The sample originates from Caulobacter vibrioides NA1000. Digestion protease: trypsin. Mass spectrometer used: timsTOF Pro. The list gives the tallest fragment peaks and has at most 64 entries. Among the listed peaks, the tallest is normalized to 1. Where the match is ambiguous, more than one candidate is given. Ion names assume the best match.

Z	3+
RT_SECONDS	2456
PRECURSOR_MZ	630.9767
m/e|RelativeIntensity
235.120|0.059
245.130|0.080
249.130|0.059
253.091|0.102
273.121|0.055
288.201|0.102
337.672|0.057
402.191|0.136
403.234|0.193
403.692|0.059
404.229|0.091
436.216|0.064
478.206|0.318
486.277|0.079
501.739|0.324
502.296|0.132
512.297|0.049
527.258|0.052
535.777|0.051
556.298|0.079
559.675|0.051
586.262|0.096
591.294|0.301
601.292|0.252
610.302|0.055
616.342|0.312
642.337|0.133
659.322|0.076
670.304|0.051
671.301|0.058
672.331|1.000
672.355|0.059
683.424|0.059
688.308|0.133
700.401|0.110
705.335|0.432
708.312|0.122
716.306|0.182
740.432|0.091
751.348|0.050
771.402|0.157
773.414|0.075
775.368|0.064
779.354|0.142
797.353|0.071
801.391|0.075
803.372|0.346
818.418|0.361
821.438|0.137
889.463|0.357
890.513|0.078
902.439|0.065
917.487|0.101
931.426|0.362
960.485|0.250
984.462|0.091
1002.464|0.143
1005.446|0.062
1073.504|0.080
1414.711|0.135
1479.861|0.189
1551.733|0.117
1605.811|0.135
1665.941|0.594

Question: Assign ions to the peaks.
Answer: y4 = 478.206, y5 +L = 591.294, y6 +N = 705.335, y7 +L = 818.418, y8 +A = 889.463, y9 +A = 960.485, y11 2+ +MQ = 610.302, b5 = 601.292, b6 +A = 672.331, b7 +M = 803.372, b7 2+ = 402.191, b8 +Q = 931.426, b9 +A = 1002.464, b9 2+ = 501.739, b10 +A = 1073.504, b15 2+ = 801.391, y2-NH3 = 273.121, y6-NH3 = 688.308, y10-H2O 2+ = 535.777, y14-NH3 2+ = 751.348, b4-NH3 2+ = 235.120, b9-H2O = 984.462

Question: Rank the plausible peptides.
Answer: RDTLDAMQAALNLGMDR
ID confidence: almost certain
Runners-up: none
Probable co-eluting peptide: DHYGLTQLVLHPETPGFNVVER, 4+, precursor 631.07. Ions: b2 = 253.091, y4 = 502.296, b5 = 586.262, y5 = 616.342, y8 = 917.487